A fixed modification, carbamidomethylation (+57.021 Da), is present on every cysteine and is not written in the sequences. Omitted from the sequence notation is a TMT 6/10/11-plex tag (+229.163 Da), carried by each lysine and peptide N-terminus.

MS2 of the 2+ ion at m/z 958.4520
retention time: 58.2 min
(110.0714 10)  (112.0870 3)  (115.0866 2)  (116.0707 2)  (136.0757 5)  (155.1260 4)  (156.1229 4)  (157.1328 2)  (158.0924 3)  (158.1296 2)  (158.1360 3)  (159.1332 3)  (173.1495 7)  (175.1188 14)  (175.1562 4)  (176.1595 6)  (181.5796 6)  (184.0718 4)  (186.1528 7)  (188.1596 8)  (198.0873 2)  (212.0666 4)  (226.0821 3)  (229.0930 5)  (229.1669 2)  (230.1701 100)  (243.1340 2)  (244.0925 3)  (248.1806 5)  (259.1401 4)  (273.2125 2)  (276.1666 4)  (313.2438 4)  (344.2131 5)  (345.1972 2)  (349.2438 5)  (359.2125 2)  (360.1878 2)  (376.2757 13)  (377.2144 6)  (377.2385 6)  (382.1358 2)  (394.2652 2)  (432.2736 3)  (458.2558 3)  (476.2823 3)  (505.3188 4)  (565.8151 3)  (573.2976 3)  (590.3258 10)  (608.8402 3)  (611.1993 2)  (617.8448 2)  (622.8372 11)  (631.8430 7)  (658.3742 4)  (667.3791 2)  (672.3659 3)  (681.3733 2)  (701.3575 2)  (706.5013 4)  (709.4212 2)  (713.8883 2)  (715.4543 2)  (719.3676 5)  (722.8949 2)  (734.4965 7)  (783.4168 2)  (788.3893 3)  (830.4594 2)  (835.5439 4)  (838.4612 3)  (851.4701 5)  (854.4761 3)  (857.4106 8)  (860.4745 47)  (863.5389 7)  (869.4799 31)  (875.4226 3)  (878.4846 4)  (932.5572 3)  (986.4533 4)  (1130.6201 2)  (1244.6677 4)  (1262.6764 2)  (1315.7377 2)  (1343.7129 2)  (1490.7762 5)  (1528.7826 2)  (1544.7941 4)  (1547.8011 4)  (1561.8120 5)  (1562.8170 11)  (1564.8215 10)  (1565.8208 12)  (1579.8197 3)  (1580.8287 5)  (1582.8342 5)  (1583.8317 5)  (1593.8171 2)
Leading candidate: FKES[Phospho]S[Phospho]ENVTTR, probability 99%
Modified residues: phosphorylation on S4 and phosphorylation on S5
Formula: C70[13C]8H130N18[15N]2O31P2
Monoisotopic mass: 1914.8895 Da
Precursor error: -0.0 ppm
Explained intensity: 34%
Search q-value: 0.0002
Taxon: Plasmodium falciparum
Neutral mass: 1914.889 Da
Order not shown by the fragments: none
Peak identities: y1 = 175.1188, y2 = 276.1666, y3 = 377.2144, y4 = 476.2823, y5 = 590.3258, y6 = 719.3676, y6^2 = 360.1878, b1 = 377.2385, b2 = 734.4965, b3 = 863.5389, y1-NH3 = 158.0924, y2-NH3 = 259.1401, y5-NH3 = 573.2976, y6-H2O = 701.3575, y7-H3PO4 = 788.3893, b4-H3PO4 = 932.5572, a1 = 349.2438, a2 = 706.5013, a3 = 835.5439, immonium R-NH3 = 112.0870, intact tag = 230.1701

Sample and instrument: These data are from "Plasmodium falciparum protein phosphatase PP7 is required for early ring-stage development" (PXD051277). The sample was prepared from Plasmodium falciparum 3D7. Recorded for this sample: strain: 3D7 DiCre PP7-HA:loxP; material: schizonts (saponin-lysed parasite pellet); medium: RPMI 1640 with Albumax II in human erythrocytes; extract: SMOAC phosphopeptide enrichment, basic reversed-phase fractionation; tmt channels: vehicle (DMSO) vs rapamycin-induced PP7 disruption, 5 each; fraction: fraction 4. The enzyme used for digestion was trypsin. The fragmentation method was HCD, and the measurements were made on Orbitrap Eclipse.